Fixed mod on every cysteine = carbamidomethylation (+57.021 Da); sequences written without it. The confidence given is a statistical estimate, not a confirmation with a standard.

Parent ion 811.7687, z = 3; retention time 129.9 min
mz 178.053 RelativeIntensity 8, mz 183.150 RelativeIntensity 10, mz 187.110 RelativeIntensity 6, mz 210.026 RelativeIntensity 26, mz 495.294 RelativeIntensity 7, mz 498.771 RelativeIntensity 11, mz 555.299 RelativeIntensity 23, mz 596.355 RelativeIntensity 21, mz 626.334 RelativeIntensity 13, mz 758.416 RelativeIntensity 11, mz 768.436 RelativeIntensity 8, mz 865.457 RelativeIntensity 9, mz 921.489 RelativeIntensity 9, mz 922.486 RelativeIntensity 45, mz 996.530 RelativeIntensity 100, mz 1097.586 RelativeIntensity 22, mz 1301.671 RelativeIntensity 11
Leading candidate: MPQVVAPAAGPIGFTPMATPGVAPR
Conf.: 90%
Runners-up: none close
Calculated mass: 2432.2708 Da; Error: +5.5 ppm; Cleavages seen: 9 of 24; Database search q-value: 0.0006; Observed mass: 2432.284 Da; Order not fixed by the main ion series: M1-V5, P7-A9, P11-I12, G13-F14, P16-M17, A18-T19, P20-R25
Peaks accounted for:
mz 178.053 RelativeIntensity 8 id unknown, mz 183.150 RelativeIntensity 10 id unknown, mz 187.110 RelativeIntensity 6 id unknown, mz 210.026 RelativeIntensity 26 id unknown, mz 495.294 RelativeIntensity 7 id PQVVA internal, mz 498.771 RelativeIntensity 11 id y10^2+, mz 555.299 RelativeIntensity 23 id b5, mz 596.355 RelativeIntensity 21 id y6, mz 626.334 RelativeIntensity 13 id b6, mz 758.416 RelativeIntensity 11 id unknown, mz 768.436 RelativeIntensity 8 id y8, mz 865.457 RelativeIntensity 9 id b9, mz 921.489 RelativeIntensity 9 id unknown, mz 922.486 RelativeIntensity 45 id b10, mz 996.530 RelativeIntensity 100 id y10, mz 1097.586 RelativeIntensity 22 id y11, mz 1301.671 RelativeIntensity 11 id y13

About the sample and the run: The specimen is from Arabidopsis thaliana. Sample conditions: material: purified mitochondria from flowers; dose: 100 mM KCl. Peptides were generated by digestion with trypsin. Spectrometer: Q Exactive.